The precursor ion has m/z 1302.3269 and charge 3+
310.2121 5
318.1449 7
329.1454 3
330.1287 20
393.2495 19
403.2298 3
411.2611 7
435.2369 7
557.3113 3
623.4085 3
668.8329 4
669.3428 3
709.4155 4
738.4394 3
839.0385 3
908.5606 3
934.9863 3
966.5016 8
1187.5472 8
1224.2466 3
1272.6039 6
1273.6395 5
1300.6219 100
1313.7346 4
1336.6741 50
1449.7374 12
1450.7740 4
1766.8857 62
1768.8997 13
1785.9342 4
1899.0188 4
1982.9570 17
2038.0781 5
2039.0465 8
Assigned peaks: y6 (709.42), y8 (966.50), y12 (1336.67), y12^2+ (668.83), y13 (1449.74), y16 (1766.89), y18 (1982.96), b9 (1187.55), b10 (1300.62), b17 (2038.08), PIV internal (310.21), PGY internal (318.14), PIVT internal (411.26)
Possible sequences:
  FIRFC(+57.02)DSFNIPIVTLVDTPGYLPGTDQEHNGIIR (confidence 90%)
Mods: carbamidomethylation on C5
Monoisotopic mass: 3903.9618 Da
Intensity explained: 70%
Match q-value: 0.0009
Protein's organism: Nitrososphaera viennensis
Precursor neutral mass: 3903.959 Da
Stretches of unproven order: F1-N9, P11-V16, P19-Y21, P23-D26, Q27-E28, H29-R34

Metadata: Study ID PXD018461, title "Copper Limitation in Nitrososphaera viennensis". Organism of origin: Nitrososphaera viennensis EN76. Digest: trypsin. Instrument: Q Exactive Plus. Note that fragments of known charge are reported as if singly charged.